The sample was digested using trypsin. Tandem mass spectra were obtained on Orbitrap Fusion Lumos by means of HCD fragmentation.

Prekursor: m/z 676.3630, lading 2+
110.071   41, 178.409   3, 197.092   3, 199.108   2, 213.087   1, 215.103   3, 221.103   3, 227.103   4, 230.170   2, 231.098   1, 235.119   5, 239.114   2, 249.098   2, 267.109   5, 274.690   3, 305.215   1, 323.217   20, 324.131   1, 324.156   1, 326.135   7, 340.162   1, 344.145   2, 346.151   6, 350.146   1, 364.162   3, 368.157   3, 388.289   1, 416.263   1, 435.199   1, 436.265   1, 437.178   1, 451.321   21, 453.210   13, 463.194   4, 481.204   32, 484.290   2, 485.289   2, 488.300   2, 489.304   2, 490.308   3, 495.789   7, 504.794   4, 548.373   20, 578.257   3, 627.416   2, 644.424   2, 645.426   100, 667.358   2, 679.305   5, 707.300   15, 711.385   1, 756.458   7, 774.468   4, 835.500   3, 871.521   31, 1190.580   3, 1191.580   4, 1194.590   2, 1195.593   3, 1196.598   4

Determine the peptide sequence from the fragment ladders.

In neutral form, the 2+ precursor at m/z 676.3630 has a mass of 1350.711 Da.

y-ion ladder, read starting at the C-terminus, from H2O plus a proton (19.018):
y1 451.321: +432.303 = K(+304.21)
y2 548.373: +97.052 = P
y3 645.426: +97.053 = P
y4 774.468: +129.042 = E
y5 871.521: +97.053 = P
What is left from the last y ion to MH+: 480.20 = residues left unassigned

b ions read from the N-terminal end; the starting point is a proton (1.007):
b2 215.103: +214.096 = tentatively D + V, order unknown
b3 344.145: +129.042 = E
b4 481.204: +137.059 = H
b5 578.257: +97.053 = P
b6 707.300: +129.043 = E
What remains between the final b ion and the whole peptide (MH+, less water)? 626.41 = residues left unassigned

Result: [214.096 Da]EHPEPPK[+304.2071], incomplete where a mass is shown.

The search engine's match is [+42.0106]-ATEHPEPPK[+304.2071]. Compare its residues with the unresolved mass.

- [+42.0106]-AT: calculated 214.095, observed 214.096
Peptide mass: 1350.710 Da (calculated).

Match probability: 99%
Peak labels: {"645.426": "y3", "110.071": "immonium H", "481.204": "b4", "871.521": "y5", "451.321": "y1", "548.373": "y2", "707.300": "b6", "453.210": "a4", "326.135": "b3-18", "756.458": "y4-18", "495.789": "y6-18^2", "346.151": "int(EHP-18)", "679.305": "a6", "267.109": "int(EH)", "235.119": "int(HP)", "463.194": "b4-18", "774.468": "y4", "504.794": "y6^2", "227.103": "int(PE)", "197.092": "b2-18", "364.162": "int(EHP)", "368.157": "int(TEH)", "578.257": "b5", "215.103": "b2", "627.416": "y3-18", "344.145": "b3", "249.098": "int(EH-18)", "667.358": "parent-18^2", "199.108": "int(PE-28)", "239.114": "int(EH-28)", "213.087": "int(TE-18)", "231.098": "int(TE)", "324.156": "int(PEP)", "436.265": "y5^2", "305.215": "whole tag", "350.146": "int(TEH-18)"}